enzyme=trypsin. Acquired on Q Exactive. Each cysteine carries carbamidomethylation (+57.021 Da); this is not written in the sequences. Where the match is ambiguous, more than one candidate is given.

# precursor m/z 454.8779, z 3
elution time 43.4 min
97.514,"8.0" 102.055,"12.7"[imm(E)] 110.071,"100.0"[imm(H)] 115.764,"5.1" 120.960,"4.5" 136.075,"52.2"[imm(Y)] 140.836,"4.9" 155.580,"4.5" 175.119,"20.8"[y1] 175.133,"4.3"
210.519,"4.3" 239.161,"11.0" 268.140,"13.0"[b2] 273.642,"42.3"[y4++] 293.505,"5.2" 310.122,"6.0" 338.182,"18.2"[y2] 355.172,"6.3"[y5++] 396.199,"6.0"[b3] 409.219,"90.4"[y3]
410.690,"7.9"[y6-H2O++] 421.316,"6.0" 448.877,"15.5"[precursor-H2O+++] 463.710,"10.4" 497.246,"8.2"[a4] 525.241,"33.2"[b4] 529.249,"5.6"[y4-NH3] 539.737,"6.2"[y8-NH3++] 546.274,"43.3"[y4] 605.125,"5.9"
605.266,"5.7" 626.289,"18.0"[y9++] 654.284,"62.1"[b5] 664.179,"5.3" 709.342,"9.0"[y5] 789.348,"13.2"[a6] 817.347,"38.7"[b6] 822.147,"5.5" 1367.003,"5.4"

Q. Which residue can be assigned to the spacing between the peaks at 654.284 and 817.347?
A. With a residue mass of 163.063, tyrosine (Y) matches the gap of 163.063.

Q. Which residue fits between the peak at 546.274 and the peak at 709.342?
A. The gap amounts to 163.068; the matching residue is tyrosine (Y) at residue mass 163.063.

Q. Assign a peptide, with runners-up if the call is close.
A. [-17.0265]-QRQEEYHAYR (near certain)